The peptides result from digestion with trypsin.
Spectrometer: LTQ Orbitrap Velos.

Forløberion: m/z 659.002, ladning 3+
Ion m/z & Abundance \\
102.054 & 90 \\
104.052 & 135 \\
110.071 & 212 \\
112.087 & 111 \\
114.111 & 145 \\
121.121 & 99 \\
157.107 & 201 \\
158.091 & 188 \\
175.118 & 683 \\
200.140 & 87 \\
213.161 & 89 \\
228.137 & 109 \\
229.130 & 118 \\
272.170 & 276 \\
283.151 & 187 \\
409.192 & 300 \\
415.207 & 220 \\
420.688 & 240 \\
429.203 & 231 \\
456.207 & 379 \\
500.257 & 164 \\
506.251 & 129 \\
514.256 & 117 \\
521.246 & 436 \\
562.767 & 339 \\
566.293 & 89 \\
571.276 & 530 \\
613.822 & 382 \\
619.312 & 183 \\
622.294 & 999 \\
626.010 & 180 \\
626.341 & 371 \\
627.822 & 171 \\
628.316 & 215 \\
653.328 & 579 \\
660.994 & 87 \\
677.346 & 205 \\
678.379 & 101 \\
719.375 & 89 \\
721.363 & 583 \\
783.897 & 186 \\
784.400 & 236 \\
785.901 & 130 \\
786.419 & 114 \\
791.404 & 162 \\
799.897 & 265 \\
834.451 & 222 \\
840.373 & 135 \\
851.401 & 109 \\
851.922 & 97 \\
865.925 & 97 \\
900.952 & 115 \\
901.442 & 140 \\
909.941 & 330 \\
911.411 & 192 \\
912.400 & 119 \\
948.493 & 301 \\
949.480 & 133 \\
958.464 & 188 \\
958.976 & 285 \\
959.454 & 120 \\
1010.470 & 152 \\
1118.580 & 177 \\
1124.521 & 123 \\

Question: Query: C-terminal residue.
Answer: R (arginine).

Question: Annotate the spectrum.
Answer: [(175.12, "y1"), (521.25, "y5"), (622.29, "y6"), (721.36, "y7"), (834.45, "y8"), (948.49, "y9"), (1118.58, "y11"), (783.90, "y14^2+"), (909.94, "y16^2+"), (409.19, "b3"), (283.15, "b4^2+"), (429.20, "b6^2+"), (514.26, "b8^2+"), (571.28, "b9^2+"), (627.82, "b10^2+"), (677.35, "b11^2+"), (799.90, "b14^2+"), (900.95, "b16^2+"), (157.11, "y1-H2O"), (158.09, "y1-NH3"), (229.13, "y2-NH3"), (901.44, "y16-NH3^2+"), (840.37, "b6-NH3"), (420.69, "b6-NH3^2+"), (911.41, "b7-NH3"), (456.21, "b7-NH3^2+"), (1010.47, "b8-NH3"), (1124.52, "b9-NH3"), (562.77, "b9-NH3^2+"), (619.31, "b10-NH3^2+"), (719.38, "b12-NH3^2+"), (791.40, "b14-NH3^2+"), (653.33, "p-NH3^3+"), (102.05, "Imm-E"), (104.05, "Imm-M"), (110.07, "Imm-H"), (112.09, "Imm-R-NH3"), (784.40, "y14^2+ isotope")]

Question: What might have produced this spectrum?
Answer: RHDRYEAVNLVTGSMAR (secure)

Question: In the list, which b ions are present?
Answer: b3, b4, b6, b8, b9, b10, b11, b14 and b16.